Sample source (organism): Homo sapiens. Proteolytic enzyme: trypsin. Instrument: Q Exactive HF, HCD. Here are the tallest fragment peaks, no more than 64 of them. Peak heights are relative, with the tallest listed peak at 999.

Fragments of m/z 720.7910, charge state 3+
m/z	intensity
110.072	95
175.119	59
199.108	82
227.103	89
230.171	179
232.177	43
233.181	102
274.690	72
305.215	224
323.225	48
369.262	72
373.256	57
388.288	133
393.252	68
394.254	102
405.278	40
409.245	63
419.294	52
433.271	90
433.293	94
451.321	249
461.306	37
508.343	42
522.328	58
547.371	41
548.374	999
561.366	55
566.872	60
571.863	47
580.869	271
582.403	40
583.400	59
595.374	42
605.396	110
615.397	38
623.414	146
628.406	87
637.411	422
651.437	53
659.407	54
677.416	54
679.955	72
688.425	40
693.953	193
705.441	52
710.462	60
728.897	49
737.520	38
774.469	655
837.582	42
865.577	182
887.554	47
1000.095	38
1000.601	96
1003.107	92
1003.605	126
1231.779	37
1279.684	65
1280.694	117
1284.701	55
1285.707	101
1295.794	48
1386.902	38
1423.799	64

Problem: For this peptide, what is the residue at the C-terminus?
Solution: Lysine, symbol K.

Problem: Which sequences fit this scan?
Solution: [TMTpro]-QK[TMTpro]PPTLIPEPK[TMTpro]
Confidence: near certain, 99%
Other contenders: none

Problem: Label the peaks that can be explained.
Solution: y1 = 451.321; y2 = 548.374; y2++ = 274.690; y3 = 677.416; y4 = 774.469; y5 = 887.554; y9 = 1295.794; b1 = 433.271; b2 = 865.577; b2++ = 433.293; b5++ = 580.869; b6++ = 637.411; b7 = 1386.902; b7++ = 693.953; y3-H2O = 659.407; b5-H2O++ = 571.863; b6-H2O++ = 628.406; a1 = 405.278; a2 = 837.582; PT internal = 199.108; PE internal = 227.103; PPTL internal = 409.245; PPTLI internal = 522.328; intact tag = 305.215

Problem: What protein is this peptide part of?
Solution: Probable JmjC domain-containing histone demethylation protein 2C (JMJD1C, Q15652), residues 1248 to 1258.

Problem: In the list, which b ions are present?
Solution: b1, b2, b5, b6 and b7.

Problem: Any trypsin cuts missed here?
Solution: Count: 0.

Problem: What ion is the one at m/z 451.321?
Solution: The peak at m/z 451.321 belongs to y1, i.e. the last residue (K), charge 1+.